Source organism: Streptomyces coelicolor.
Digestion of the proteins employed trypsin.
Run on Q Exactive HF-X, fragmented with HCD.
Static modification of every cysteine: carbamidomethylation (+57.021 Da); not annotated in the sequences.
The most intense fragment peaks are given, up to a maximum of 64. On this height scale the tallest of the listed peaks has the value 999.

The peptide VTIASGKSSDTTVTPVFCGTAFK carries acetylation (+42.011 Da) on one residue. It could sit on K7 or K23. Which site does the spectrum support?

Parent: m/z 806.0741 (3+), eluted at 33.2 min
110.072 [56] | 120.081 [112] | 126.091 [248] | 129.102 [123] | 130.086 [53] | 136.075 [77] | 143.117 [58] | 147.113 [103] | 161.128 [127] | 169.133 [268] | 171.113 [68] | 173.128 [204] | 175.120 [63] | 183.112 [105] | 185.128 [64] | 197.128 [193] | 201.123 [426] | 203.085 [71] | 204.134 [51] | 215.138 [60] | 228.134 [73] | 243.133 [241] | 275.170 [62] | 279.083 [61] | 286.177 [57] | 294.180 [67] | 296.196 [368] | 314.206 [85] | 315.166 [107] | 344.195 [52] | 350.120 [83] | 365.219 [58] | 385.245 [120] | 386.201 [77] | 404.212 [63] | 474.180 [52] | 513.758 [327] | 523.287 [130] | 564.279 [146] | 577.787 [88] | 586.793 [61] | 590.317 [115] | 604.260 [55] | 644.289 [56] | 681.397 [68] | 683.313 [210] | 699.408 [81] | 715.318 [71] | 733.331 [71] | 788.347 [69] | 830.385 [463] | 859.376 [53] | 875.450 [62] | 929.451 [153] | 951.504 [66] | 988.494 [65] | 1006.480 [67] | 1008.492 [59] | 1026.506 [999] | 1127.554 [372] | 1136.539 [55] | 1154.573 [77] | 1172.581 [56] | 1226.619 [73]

VTIASGK[Acetyl]SSDTTVTPVFCGTAFK, with K7 as the site. Fits K7, not K23: y7 at 830.385, y9 at 1026.506 and y10 at 1127.554.

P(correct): 0.99
Peak annotations: y9 1026.506, y7 830.385, b2 201.123, y10 1127.554, b3-H2O 296.196, y9++ 513.758, internal PV-CO 169.133, K(ac)-NH3 immonium 126.091, y6 683.313, a2 173.128, internal PV 197.128, y8 929.451, y10++ 564.279, y5 523.287, y1-H2O 129.102, b4 385.245, F immonium 120.081, internal SGK[Acetyl] 315.166, y3++ 183.112, y1 147.113, b3 314.206, b7 699.408, internal ASGK[Acetyl] 386.201, internal GK[Acetyl] 228.134, y11 1226.619, b7-H2O 681.397, y2 294.180, b10 988.494, internal IA 185.128, b12-H2O++ 586.793, internal TI 215.138, y9-H2O 1008.492, y3 365.219, K(ac) immonium 143.117, internal TIA 286.177, b12-H2O 1172.581, y1-NH3 130.086, internal PVF 344.195